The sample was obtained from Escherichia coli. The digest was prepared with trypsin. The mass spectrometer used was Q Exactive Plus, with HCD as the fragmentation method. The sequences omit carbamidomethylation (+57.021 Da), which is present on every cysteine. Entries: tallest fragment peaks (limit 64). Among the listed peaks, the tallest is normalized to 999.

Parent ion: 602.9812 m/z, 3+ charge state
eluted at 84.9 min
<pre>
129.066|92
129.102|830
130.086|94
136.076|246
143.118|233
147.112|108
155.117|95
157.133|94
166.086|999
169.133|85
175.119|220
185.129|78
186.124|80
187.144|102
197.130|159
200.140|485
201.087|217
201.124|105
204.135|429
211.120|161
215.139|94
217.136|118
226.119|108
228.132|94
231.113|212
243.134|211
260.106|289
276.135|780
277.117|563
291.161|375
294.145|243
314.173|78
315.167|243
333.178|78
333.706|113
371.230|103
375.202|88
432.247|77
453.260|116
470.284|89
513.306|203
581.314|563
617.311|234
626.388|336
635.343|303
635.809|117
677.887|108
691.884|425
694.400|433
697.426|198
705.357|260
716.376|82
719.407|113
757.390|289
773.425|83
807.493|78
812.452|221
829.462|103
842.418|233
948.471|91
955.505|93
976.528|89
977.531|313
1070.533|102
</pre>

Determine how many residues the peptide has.
A total of 16 residues.

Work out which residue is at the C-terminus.
Phenylalanine (F).

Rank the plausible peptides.
KIEAALADKEAELMQF
ID confidence: very strong

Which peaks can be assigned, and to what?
{"166.086": "y1", "276.135": "y2-H2O", "277.117": "y2-NH3", "294.145": "y2", "314.173": "internal-IEA", "315.167": "internal-ADK", "371.230": "b3", "513.306": "b5", "626.388": "b6", "635.343": "b12²⁺", "691.884": "b13²⁺", "697.426": "b7", "757.390": "b14²⁺", "812.452": "b8"}
Another precursor seems to contribute: NIFLVGPMGAGK [z=2] - y1 147.112, y2 204.135, b3 375.202, y7 617.311, y8 716.376, y9 829.462, y10 976.528